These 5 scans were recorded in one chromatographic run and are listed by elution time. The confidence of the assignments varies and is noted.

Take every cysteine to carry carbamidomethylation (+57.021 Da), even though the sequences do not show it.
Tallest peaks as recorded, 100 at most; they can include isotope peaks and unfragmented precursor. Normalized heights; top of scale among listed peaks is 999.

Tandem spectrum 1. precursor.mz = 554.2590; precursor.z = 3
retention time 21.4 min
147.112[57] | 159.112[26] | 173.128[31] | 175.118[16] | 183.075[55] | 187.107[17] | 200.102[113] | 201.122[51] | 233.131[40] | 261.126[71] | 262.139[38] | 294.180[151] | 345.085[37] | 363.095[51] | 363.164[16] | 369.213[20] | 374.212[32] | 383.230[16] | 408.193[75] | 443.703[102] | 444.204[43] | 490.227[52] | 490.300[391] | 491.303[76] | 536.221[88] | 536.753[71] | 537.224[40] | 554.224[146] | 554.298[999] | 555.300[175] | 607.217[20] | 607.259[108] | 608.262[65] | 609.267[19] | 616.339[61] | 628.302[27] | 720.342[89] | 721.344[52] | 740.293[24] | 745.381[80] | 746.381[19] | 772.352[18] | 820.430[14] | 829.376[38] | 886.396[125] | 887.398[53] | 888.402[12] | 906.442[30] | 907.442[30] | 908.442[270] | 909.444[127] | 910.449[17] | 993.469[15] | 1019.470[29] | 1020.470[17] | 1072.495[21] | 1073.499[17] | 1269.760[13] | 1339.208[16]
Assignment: CDSIISVGGGSSHDAAK
Match probability: 0.90
Also possible: n/a
Formula: C66H109N21O27S
Observed mass: 1659.755 Da
What each peak is: y(1) at 147.11; y(2)-NH3 at 201.12; b(3)-H2O at 345.09; b(3) at 363.10; y(10)(2+) at 443.70; y(10)(2+) 13C at 444.20; y(12)(2+) at 536.75; y(6) at 628.30; y(8) at 772.35; y(9) at 829.38; y(10) at 886.40; y(10) 13C at 887.40; y(10) 13C2 at 888.40; y(12) at 1072.50; y(12) 13C at 1073.50
Likely co-fragmented peptide: AQYEEIAQR, 2+, precursor 554.28. Ions: y(1) at 175.12; b(2) at 200.10; b(3) at 363.16; y(3) at 374.21; y(5) at 616.34; y(6) at 745.38; y(7) at 908.44

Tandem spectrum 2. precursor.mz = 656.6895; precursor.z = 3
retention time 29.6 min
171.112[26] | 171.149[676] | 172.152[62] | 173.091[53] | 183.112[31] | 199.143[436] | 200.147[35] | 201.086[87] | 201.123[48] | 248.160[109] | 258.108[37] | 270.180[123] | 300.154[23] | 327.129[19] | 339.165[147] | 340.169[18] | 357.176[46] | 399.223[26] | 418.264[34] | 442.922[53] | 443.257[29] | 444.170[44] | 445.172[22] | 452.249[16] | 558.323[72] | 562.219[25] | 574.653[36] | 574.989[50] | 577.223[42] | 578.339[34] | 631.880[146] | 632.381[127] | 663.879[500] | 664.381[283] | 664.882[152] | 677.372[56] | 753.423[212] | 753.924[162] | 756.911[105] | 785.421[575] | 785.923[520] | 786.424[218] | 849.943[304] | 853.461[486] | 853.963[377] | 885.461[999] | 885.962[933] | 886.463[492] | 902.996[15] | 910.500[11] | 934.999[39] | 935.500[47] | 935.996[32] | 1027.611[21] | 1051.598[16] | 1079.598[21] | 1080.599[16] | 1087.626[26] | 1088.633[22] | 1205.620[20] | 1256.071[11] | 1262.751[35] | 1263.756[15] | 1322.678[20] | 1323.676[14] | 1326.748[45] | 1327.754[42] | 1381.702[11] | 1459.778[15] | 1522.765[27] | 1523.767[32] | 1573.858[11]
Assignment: VVAEGGEPAAGRPVLM[Oxidation]GITK
Match probability: 0.90
Also possible: n/a
Formula: C85H146N24O27S
Observed mass: 1967.047 Da
What each peak is: int(VA) at 171.11; a(2) at 171.15; a(2) 13C at 172.15; int(AE-CO) at 173.09; b(2) at 199.14; b(2) 13C at 200.15; int(AE) at 201.09; y(4)-NH3(2+) at 201.12; y(2) at 248.16; int(AEG) at 258.11; b(3) at 270.18; int(VAE) at 300.15; int(VAEG) at 357.18; b(4) at 399.22; y(4) at 418.26; y(13)-CH4SO(2+) at 631.88; y(13)-CH4SO(2+) 13C at 632.38; y(13)(2+) at 663.88; y(13)(2+) 13C at 664.38; y(13)(2+) 13C2 at 664.88; y(16)-CH4SO(2+) at 753.42; y(16)-CH4SO(2+) 13C at 753.92; y(15)(2+) at 756.91; y(16)(2+) at 785.42; y(16)(2+) 13C at 785.92; y(16)(2+) 13C2 at 786.42; y(17)(2+) at 849.94; y(18)-CH4SO(2+) at 853.46; y(18)-CH4SO(2+) 13C at 853.96; y(18)(2+) at 885.46; y(18)(2+) 13C at 885.96; y(18)(2+) 13C2 at 886.46; y(19)-CH4SO(2+) at 903.00; y(19)(2+) at 935.00; y(19)(2+) 13C at 935.50; y(19)(2+) 13C2 at 936.00; y(10) at 1087.63; y(10) 13C at 1088.63; y(13)-CH4SO at 1262.75; y(13)-CH4SO 13C at 1263.76; y(13) at 1326.75; y(13) 13C at 1327.75

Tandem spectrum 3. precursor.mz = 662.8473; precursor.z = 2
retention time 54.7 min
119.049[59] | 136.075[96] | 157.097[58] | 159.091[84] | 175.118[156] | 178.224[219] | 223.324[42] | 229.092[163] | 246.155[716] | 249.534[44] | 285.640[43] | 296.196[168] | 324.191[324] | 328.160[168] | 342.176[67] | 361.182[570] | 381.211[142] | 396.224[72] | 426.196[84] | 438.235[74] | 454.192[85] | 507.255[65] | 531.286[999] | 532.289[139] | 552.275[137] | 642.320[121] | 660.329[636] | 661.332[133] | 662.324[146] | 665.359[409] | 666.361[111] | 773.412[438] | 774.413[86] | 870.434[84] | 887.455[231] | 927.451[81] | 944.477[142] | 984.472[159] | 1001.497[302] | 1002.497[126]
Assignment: [Gln->pyro-Glu]-QLVGGNLEGIDAR
Match probability: 0.99
Also possible: n/a
Formula: C56H93N17O20
Observed mass: 1323.680 Da
What each peak is: int(VG) at 157.10; y(1) at 175.12; int(GGN) at 229.09; y(2) at 246.16; a(3) at 296.20; b(3) at 324.19; int(VGGN) at 328.16; int(GGNL) at 342.18; y(3) at 361.18; b(4) at 381.21; b(5) at 438.24; y(5) at 531.29; y(5) 13C at 532.29; b(6) at 552.28; y(6)-H2O at 642.32; y(6) at 660.33; y(6) 13C at 661.33; b(7) at 665.36; b(7) 13C at 666.36; y(7) at 773.41; y(7) 13C at 774.41; y(8)-NH3 at 870.43; y(8) at 887.46; y(9)-NH3 at 927.45; y(9) at 944.48; y(10)-NH3 at 984.47; y(10) at 1001.50; y(10) 13C at 1002.50

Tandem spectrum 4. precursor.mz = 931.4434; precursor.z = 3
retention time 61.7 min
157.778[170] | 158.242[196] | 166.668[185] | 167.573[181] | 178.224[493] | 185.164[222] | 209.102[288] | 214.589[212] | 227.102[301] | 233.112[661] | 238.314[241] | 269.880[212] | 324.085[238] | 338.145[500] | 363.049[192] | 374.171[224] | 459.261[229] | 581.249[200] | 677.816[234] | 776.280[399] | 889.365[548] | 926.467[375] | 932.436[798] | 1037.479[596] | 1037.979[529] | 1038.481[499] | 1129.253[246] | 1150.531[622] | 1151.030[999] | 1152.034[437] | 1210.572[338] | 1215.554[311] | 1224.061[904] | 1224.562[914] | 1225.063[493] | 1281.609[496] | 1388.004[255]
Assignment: AHEMCFIANSVNFPVRAEPEFIVD
Match probability: 0.90
Also possible: n/a
Formula: C125H186N32O37S2
Observed mass: 2791.308 Da
What each peak is: b(2) at 209.10; int(EP) at 227.10; y(2) at 233.11; b(3) at 338.15; int(PEF) at 374.17; b(10)(2+) at 581.25; b(6) at 776.28; b(7) at 889.37; b(18)(2+) at 1037.48; b(18)(2+) 13C at 1037.98; b(18)(2+) 13C2 at 1038.48; b(20)(2+) at 1150.53; b(20)(2+) 13C at 1151.03; b(21)-NH3(2+) at 1215.55; b(21)(2+) at 1224.06; b(21)(2+) 13C at 1224.56; b(21)(2+) 13C2 at 1225.06

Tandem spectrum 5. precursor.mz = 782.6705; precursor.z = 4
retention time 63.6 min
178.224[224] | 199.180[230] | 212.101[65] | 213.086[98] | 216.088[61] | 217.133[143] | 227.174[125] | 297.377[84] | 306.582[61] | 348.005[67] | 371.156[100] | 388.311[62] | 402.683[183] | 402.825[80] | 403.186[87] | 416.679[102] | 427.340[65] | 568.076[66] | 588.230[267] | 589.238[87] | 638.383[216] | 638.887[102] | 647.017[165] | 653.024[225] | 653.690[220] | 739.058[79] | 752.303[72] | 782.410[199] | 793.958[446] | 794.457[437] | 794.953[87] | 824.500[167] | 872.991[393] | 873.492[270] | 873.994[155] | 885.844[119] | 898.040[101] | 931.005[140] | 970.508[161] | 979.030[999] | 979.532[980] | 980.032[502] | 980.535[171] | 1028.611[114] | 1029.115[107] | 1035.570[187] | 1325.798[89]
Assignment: ILPVEDM[Oxidation]PFLPDGTPVDIILNTHGVPRR
Match probability: 0.60
Also possible: n/a
Observed mass: 3126.653 Da
What each peak is: a(2) at 199.18; int(PD) at 213.09; b(2) at 227.17; int(PDGT) at 371.16; int(PVEDM[Oxidation]) at 588.23; int(PVEDM[Oxidation]) 13C at 589.24; y(11)(2+) at 638.38; y(11)(2+) 13C at 638.89; y(18)(3+) at 653.02; y(14)(2+) at 793.96; y(14)(2+) 13C at 794.46; y(14)(2+) 13C2 at 794.95; y(16)(2+) at 872.99; y(16)(2+) 13C at 873.49; y(16)(2+) 13C2 at 873.99; y(18)-NH3(2+) at 970.51; y(18)(2+) at 979.03; y(18)(2+) 13C at 979.53; y(18)(2+) 13C2 at 980.03; y(18)(2+) 13C3 at 980.54; y(19)(2+) at 1035.57

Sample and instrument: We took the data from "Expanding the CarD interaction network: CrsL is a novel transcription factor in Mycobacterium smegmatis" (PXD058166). The biological source of the sample is Mycolicibacterium smegmatis. Experimental condition: material: cells; genotype: CarD-FLAG; treatment: anhydrotetracycline induction; dose: 1 ng/mL anhydrotetracycline; time: exponential phase (6 h); medium: Middlebrook 7H9 with 0.2% glycerol and 0.05% Tween 80; extract: anti-FLAG immunoprecipitation eluate. The digestion used trypsin. The fragmentation method was HCD, and the measurements were made on Orbitrap Fusion Lumos.